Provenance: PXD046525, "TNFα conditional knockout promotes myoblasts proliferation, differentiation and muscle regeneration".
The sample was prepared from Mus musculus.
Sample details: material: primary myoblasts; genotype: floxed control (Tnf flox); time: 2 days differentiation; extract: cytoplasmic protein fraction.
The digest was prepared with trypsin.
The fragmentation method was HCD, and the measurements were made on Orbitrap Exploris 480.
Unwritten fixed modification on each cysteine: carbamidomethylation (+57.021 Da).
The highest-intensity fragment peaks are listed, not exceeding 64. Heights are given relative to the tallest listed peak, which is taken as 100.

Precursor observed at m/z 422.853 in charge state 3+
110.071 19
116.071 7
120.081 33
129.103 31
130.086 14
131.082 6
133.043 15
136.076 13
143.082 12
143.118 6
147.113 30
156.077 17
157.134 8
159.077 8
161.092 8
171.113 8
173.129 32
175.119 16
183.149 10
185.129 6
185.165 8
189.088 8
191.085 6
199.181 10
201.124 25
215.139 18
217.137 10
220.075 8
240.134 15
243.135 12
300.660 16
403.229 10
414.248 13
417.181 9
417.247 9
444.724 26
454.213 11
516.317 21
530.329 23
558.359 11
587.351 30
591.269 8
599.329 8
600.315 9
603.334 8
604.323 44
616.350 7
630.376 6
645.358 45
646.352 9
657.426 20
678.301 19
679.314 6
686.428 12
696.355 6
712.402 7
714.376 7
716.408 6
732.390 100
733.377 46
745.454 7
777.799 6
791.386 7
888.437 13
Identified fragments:
- 147.113: y1
- 454.213: y3
- 591.269: y4
- 678.301: y5
- 791.386: y6
- 888.437: y7
- 444.724: y7^2
- 129.103: y1-H2O
- 130.086: y1-NH3
- 133.043: a1
- 220.075: a2
- 417.181: parent-NH3^3
- 110.071: imm H
- 120.081: imm F
Match: CSMPLSHCFK
How sure: firm
Alternative assignments: none close
Modified residues: only the fixed ones
Share of listed intensity explained: 24%
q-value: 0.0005
Protein match: 2',5'-phosphodiesterase 12 (Pde12, Q3TIU4)
Protein positions: 529-538
Species: Mus musculus
Observed mass: 1265.537 Da